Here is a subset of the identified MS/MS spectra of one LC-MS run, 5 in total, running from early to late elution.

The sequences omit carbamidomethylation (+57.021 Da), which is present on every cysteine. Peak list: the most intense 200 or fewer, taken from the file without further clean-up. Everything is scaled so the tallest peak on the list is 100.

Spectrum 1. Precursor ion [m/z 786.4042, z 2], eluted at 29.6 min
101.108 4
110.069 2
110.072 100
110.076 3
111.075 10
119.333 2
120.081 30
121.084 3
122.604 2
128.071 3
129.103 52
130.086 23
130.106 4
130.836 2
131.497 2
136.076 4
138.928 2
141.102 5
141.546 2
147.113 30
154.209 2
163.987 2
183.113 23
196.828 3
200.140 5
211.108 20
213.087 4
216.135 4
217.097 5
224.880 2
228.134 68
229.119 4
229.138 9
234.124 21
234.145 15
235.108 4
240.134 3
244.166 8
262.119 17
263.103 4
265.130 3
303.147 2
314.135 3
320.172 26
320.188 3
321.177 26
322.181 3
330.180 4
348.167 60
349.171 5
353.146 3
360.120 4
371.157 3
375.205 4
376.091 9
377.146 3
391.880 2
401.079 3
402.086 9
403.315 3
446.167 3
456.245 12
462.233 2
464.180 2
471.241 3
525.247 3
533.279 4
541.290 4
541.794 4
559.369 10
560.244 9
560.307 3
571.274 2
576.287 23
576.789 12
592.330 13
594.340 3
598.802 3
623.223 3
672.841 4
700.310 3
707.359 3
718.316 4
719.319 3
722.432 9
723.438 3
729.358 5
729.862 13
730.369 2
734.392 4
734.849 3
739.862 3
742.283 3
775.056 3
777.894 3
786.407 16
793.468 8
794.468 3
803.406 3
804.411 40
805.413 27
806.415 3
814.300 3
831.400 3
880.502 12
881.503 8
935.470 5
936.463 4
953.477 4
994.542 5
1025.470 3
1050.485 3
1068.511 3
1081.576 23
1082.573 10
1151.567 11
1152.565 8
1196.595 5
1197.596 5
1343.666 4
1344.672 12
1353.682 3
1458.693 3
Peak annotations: 228.134 [b2] | 129.103 [y1-H2O] | 120.081 [imm F] | 147.113 [y1] | 1081.576 [y9] | 130.086 [y1-NH3] | 211.108 [b2-NH3] | 729.862 [y12²⁺ iso1] | 1344.672 [y11 iso1] | 880.502 [y7] | 1082.573 [y9 iso1] | 559.369 [y4] | 229.138 [b2 iso1] | 722.432 [y5] | 793.468 [y6] | 881.503 [y7 iso1] | 1197.596 [y10 iso1] | 994.542 [y8] | 200.140 [a2] | 729.358 [y12²⁺] | 1196.595 [y10] | 375.205 [b3] | 541.290 [y9²⁺] | 136.076 [imm Y] | 101.108 [imm K] | 541.794 [y9²⁺ iso1] | 130.106 [y1-H2O iso1] | 1343.666 [y11] | 377.146 [NFD internal] | 598.802 [y10²⁺] | 723.438 [y5 iso1] | 794.468 [y6 iso1] | 121.084 [imm F iso1] | 464.180 [NFDS internal] | 730.369 [y12²⁺ iso2]
Putative IDs:
1) INFDSNSAYRQKK as its M+1 isotope [high]
Bond coverage: 10 of 12
Protein: Succinate--CoA ligase [ADP-forming] subunit beta, mitochondrial (Sucla2, Q9Z2I9)

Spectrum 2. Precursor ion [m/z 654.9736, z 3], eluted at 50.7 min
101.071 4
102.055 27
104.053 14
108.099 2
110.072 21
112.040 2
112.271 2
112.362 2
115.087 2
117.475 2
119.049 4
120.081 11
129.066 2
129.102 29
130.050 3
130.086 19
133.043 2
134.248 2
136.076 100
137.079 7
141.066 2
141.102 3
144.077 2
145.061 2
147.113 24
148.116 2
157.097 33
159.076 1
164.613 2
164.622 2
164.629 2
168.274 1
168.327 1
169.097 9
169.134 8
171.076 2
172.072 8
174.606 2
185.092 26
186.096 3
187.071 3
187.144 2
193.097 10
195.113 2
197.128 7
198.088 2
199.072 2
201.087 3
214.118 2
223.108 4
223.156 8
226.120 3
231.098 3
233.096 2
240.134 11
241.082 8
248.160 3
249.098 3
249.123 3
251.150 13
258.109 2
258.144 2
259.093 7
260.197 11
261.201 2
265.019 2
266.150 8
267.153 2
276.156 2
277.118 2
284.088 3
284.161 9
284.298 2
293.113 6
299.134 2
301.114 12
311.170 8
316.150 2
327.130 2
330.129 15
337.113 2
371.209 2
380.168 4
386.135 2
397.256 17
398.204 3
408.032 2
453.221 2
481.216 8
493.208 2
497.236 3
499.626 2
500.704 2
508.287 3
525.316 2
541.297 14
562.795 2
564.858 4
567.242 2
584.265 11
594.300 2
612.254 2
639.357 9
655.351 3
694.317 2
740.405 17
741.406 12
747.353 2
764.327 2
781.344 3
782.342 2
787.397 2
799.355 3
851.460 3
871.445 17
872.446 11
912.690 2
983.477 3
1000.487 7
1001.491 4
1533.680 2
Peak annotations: 136.076 [imm Y] | 157.097 [a2] | 129.102 [y1-H2O] | 102.055 [imm E] | 185.092 [b2] | 147.113 [y1] | 110.072 [imm H] | 130.086 [y1-NH3] | 397.256 [y3] | 871.445 [y7] | 740.405 [y6] | 104.053 [imm M] | 251.150 [HI internal] | 301.114 [NGE internal] | 741.406 [y6 iso1] | 260.197 [y2] | 872.446 [y7 iso1] | 584.265 [b6] | 639.357 [y5] | 284.161 [b3] | 223.156 [HI-CO internal] | 172.072 [NG internal] | 481.216 [TNQH internal] | 266.150 [b3-H2O] | 311.170 [PVN internal] | 169.134 [PV-CO internal] | 1000.487 [y8] | 137.079 [imm Y iso1] | 197.128 [PV internal] | 293.113 [YE internal] | 101.071 [imm Q] | 1001.491 [y8 iso1] | 380.168 [NQH internal] | 781.344 [b9-H2O] | 799.355 [b9] | 201.087 [EA internal] | 398.204 [b4] | 186.096 [b2 iso1] | 187.071 [GE internal] | 508.287 [y4-NH3] | 497.236 [PVNGE internal] | 782.342 [b9-H2O iso1] | 267.153 [b3-H2O iso1] | 129.066 [AG internal] | 258.109 [GEA internal] | 525.316 [y4] | 694.317 [b8-H2O] | 567.242 [b6-NH3] | 233.096 [MT internal] | 144.077 [NG-CO internal] | 261.201 [y2 iso1] | 148.116 [y1 iso1] | 145.061 [GS internal] | 214.118 [VN internal] | 159.076 [GE-CO internal]
Putative IDs:
1) SPVNGEAGSYEMTNQHIK as its M+1 isotope [high]
Bond coverage: 13 of 17
Protein: CTD small phosphatase-like protein 2 (Ctdspl2, Q8BG15)

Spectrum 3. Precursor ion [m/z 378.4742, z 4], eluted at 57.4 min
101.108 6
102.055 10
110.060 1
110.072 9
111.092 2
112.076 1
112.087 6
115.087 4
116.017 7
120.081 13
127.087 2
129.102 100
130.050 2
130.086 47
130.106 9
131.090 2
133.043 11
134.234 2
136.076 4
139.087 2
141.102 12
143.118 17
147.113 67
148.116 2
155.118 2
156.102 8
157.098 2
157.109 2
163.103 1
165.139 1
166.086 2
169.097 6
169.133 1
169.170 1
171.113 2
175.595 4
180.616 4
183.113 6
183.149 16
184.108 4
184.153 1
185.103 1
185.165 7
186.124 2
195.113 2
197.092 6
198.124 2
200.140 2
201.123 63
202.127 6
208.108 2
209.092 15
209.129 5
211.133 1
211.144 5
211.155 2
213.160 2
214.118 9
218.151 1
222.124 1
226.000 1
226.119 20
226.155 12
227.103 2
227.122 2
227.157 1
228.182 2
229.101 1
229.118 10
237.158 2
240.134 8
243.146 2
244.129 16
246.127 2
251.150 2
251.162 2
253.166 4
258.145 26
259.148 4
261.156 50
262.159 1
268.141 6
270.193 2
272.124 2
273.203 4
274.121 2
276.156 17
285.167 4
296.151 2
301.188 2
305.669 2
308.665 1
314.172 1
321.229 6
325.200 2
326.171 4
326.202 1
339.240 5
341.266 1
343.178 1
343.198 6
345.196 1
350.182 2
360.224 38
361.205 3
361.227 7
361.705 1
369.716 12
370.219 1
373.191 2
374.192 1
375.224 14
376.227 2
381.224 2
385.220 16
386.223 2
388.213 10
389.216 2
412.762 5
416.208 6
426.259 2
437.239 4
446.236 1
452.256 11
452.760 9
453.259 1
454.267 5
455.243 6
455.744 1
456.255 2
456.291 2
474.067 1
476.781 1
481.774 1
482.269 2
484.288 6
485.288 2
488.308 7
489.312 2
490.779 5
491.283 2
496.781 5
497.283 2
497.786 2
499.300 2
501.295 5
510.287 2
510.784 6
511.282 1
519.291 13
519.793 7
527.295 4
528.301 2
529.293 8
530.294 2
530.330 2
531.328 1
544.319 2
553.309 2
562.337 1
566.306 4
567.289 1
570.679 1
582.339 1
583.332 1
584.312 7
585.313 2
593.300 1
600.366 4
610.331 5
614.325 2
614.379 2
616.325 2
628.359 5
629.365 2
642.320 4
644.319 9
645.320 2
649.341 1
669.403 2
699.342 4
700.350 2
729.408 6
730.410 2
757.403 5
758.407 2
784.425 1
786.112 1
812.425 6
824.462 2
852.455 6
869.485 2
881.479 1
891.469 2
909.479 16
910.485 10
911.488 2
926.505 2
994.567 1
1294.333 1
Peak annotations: 129.102 [y1-H2O] | 147.113 [y1] | 261.156 [y2] | 130.086 [y1-NH3] | 360.224 [y3] | 244.129 [y2-NH3] | 519.291 [b9²⁺] | 369.716 [b6²⁺] | 226.155 [b2] | 102.055 [imm E] | 130.106 [y1-H2O iso1] | 519.793 [b9²⁺ iso1] | 361.227 [y3 iso1] | 112.087 [imm R-NH3] | 101.108 [a1] | 510.784 [b9-H2O²⁺ iso1] | 343.198 [y3-NH3] | 321.229 [b3-H2O] | 454.267 [b4] | 209.129 [b2-NH3] | 610.331 [PIDQR internal] | 339.240 [b3] | 490.779 [b8²⁺] | 527.295 [QRLE internal] | 437.239 [b4-NH3] | 180.616 [y3²⁺] | 326.171 [PID internal] | 361.205 [b6-NH3²⁺] | 131.090 [y1-NH3 iso1] | 243.146 [y2-H2O] | 148.116 [y1 iso1] | 237.158 [y4²⁺] | 491.283 [b8²⁺ iso1] | 510.287 [b9-H2O²⁺] | 530.330 [y5] | 528.301 [QRLE internal iso1] | 426.259 [b7²⁺] | 456.255 [RLEG internal] | 482.269 [b8-NH3²⁺] | 481.774 [b8-H2O²⁺] | 262.159 [y2 iso1] | 370.219 [b6²⁺ iso1] | 227.157 [b2 iso1] | 511.282 [b9-H2O²⁺ iso2] | 361.705 [b6-NH3²⁺ iso1]
Putative IDs:
1) KPIDQRLEGIVNK as its M+1 isotope [high]
Bond coverage: 10 of 12
Protein: 26S proteasome non-ATPase regulatory subunit 1 (Psmd1, Q3TXS7)

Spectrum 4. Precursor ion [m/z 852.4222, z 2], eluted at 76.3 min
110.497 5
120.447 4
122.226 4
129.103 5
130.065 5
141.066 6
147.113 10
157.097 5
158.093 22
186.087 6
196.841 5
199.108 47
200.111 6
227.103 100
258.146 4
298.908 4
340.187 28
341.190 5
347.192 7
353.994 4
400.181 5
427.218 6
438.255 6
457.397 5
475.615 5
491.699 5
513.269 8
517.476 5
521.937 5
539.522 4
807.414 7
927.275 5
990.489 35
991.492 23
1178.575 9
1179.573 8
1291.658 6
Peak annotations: 990.489 [y9] | 340.187 [PEL internal] | 991.492 [y9 iso1] | 158.093 [a2] | 147.113 [y1] | 1178.575 [y11] | 513.269 [PSSQL internal] | 1179.573 [y11 iso1] | 347.192 [y3] | 427.218 [PELS internal] | 1291.658 [y12] | 186.087 [b2] | 400.181 [PSSQ internal] | 129.103 [y1-H2O] | 341.190 [PEL internal iso1] | 258.146 [y2-H2O]
Putative IDs:
1) NAPELSTPSSQLMAEK as its M+1 isotope [fairly high]
Bond coverage: 6 of 15
Protein: Uncharacterized protein C6orf132 homolog (Q91Z58)

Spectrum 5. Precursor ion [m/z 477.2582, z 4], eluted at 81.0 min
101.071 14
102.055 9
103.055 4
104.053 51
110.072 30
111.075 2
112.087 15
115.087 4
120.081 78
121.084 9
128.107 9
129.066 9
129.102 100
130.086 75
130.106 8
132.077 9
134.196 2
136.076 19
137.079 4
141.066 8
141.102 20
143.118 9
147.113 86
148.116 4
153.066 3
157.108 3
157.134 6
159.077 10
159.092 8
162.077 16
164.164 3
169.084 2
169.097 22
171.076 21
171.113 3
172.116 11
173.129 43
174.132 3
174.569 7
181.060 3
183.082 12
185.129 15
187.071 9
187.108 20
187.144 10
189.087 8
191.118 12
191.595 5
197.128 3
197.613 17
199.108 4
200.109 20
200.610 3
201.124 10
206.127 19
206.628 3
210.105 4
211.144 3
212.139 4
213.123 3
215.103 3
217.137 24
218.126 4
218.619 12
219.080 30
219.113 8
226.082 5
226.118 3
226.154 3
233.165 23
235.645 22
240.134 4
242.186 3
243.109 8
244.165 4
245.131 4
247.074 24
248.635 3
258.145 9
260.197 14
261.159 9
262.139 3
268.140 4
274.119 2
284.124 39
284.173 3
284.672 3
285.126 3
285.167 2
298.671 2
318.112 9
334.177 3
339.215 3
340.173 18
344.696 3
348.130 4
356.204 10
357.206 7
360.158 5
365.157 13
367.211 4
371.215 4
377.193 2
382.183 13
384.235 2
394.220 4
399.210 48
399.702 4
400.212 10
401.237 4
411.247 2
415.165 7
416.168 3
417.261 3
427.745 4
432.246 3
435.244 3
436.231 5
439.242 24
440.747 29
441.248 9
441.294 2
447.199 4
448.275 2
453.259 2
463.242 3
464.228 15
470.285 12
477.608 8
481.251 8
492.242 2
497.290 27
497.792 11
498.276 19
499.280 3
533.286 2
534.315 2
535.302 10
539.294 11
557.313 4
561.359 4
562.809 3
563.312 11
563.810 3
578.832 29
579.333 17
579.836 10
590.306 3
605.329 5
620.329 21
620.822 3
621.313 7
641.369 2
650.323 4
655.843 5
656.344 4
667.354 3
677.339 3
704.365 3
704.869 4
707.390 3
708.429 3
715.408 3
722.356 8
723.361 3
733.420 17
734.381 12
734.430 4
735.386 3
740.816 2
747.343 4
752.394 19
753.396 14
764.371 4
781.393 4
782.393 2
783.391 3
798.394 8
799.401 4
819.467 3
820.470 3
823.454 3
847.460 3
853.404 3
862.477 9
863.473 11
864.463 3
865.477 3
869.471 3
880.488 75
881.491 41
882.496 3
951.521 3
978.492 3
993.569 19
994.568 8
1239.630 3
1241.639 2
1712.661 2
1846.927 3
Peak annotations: 129.102 [y1-H2O] | 147.113 [y1] | 120.081 [imm F] | 880.488 [y7] | 130.086 [y1-NH3] | 104.053 [imm M] | 399.210 [b3] | 881.491 [y7 iso1] | 284.124 [PAD internal] | 440.747 [y7²⁺] | 497.290 [y8²⁺] | 200.109 [b3²⁺] | 993.569 [y8] | 498.276 [b4] | 733.420 [y6] | 112.087 [imm R-NH3] | 101.071 [imm Q] | 753.396 [a7] | 382.183 [b3-NH3] | 470.285 [a4] | 497.792 [y8²⁺ iso1] | 563.312 [y9²⁺ iso1] | 400.212 [b3 iso1] | 441.248 [y7²⁺ iso1] | 862.477 [y7-H2O] | 121.084 [imm F iso1] | 318.112 [ADM internal] | 102.055 [imm E] | 258.145 [y2-H2O] | 130.106 [y1-H2O iso1] | 243.109 [b2] | 994.568 [y8 iso1] | 481.251 [b4-NH3] | 415.165 [PADM internal] | 191.595 [b3-NH3²⁺] | 360.158 [DMI internal] | 655.843 [y11²⁺] | 226.082 [b2-NH3] | 764.371 [b7-NH3] | 704.869 [y12²⁺ iso1] | 781.393 [b7] | 656.344 [y11²⁺ iso1] | 371.215 [a3] | 148.116 [y1 iso1] | 367.211 [y6²⁺] | 704.365 [y12²⁺] | 882.496 [y7 iso2] | 417.261 [FLR internal] | 562.809 [y9²⁺] | 200.610 [b3²⁺ iso1] | 563.810 [y9²⁺ iso2] | 1239.630 [y10] | 715.408 [y6-H2O] | 285.126 [PAD internal iso1] | 499.280 [b4 iso1] | 416.168 [PADM internal iso1] | 384.235 [QRV internal] | 782.393 [b7 iso1]
Putative IDs:
1) NQRVPADMIFLRTSEK as its M+1 isotope [high]
Bond coverage: 10 of 15
Protein: Probable phospholipid-transporting ATPase IIA (Atp9a, O70228)

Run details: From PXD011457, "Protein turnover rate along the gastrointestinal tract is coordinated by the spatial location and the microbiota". Organism of origin: Mus musculus. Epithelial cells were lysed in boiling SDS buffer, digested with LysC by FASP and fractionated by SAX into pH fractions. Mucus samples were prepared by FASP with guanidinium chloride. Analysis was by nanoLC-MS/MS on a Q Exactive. Fragmentation by HCD.